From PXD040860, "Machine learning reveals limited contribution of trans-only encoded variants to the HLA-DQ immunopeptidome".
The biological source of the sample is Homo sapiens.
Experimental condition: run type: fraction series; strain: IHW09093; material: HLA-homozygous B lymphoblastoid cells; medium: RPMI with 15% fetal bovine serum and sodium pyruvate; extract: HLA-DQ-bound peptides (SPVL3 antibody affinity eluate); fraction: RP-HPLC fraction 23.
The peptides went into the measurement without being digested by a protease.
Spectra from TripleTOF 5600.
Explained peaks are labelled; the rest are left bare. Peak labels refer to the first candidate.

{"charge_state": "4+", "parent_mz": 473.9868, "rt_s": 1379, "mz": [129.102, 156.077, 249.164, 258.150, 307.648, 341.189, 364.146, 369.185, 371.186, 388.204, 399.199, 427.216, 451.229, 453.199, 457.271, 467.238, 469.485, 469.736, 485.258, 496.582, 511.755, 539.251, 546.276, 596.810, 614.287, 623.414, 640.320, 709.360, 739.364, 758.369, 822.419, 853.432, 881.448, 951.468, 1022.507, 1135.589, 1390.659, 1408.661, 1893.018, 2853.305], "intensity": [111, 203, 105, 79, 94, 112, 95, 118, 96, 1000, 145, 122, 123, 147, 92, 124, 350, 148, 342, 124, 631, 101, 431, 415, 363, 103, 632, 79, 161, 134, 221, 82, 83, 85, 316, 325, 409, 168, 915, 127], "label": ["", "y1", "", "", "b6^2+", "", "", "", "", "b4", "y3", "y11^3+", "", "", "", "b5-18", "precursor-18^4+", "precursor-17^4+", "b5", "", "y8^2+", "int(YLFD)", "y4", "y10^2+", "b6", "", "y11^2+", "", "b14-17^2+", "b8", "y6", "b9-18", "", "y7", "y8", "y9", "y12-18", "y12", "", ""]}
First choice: KMGAPESGLAEYLFDKH, 99%
Calculated mass: 1891.9138 Da
Error: +2.2 ppm
Bond coverage: 11 of 16
From protein: Ferritin heavy chain (FTH1, P02794)
Location: 158-174
Taxon: Homo sapiens
Neutral mass: 1891.918 Da
Order not fixed by the main ion series: K1-A4, Y12-L13, D15-K16